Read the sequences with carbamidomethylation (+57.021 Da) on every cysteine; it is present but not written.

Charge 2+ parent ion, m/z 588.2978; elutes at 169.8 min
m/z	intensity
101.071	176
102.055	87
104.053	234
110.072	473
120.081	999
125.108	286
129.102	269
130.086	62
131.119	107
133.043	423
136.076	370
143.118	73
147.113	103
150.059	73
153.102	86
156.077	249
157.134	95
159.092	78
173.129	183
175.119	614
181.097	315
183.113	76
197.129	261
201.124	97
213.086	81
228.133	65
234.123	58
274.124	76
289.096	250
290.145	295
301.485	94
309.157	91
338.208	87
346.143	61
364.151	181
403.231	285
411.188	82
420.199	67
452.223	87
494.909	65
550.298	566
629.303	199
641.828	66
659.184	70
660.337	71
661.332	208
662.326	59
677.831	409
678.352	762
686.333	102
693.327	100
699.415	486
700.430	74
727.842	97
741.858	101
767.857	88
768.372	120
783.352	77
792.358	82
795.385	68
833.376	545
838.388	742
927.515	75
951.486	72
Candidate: (-17.03)-QILCQFIDR (0.99)
Monoisotopic mass: 1174.5805 Da | Matched intensity: 42% | Residues the ladder does not order: Q1-L3
Labelled peaks:
mz,ion
101.071,imm(Q)
120.081,imm(F)
133.043,imm(C(cam))
175.119,y1
197.129,a2
290.145,y2
338.208,b3
403.231,y3
411.188,y6-NH3++
550.298,y4
661.332,y5-NH3
678.352,y5
838.388,y6

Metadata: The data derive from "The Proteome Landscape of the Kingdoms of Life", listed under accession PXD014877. Sample details: organism: Gallus gallus; fraction: high-pH fraction 7. Enzymatic digestion was performed using trypsin. Spectra were acquired by HCD fragmentation; the instrument was Q Exactive.